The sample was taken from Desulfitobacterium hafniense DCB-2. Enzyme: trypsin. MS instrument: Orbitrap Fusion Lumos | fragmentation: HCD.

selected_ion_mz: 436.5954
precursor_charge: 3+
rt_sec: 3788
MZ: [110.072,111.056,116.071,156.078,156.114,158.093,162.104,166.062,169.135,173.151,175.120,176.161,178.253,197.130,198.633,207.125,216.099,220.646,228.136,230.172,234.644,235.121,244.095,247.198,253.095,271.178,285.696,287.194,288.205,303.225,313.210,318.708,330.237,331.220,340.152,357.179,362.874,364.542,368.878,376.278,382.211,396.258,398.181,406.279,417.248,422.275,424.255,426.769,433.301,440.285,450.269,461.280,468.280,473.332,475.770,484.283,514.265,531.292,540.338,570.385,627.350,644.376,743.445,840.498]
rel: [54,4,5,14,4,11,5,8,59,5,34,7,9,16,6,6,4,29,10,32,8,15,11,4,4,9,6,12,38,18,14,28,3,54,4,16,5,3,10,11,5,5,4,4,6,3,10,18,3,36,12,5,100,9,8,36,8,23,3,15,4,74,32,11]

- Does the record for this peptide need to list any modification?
  Yes, namely a TMT 6/10/11-plex tag on the N-terminus.

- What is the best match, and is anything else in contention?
  (+229.16)-THPVLNELR
How sure: 99%
Not ruled out: -

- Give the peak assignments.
  imm. H at 110.07; y1-NH3 at 158.09; int PV-CO at 169.14; y1 at 175.12; int PV at 197.13; int HP-CO at 207.13; int NE-CO at 216.10; int LN at 228.14; cleaved tag at 230.17; b2 2+ at 234.64; int HP at 235.12; int NE at 244.10; y2-NH3 at 271.18; y2 at 288.21; a1 at 303.23; b1 at 331.22; int LNE at 357.18; y3 at 417.25; a2 at 440.29; b2-H2O at 450.27; b2 at 468.28; y4-NH3 at 514.27; y4 at 531.29; y5-NH3 at 627.35; y5 at 644.38; y6 at 743.45; y7 at 840.50

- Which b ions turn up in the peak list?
  b1 and b2.

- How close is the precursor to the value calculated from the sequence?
  With a calculated m/z of 436.5926, the error comes to +6.4 ppm.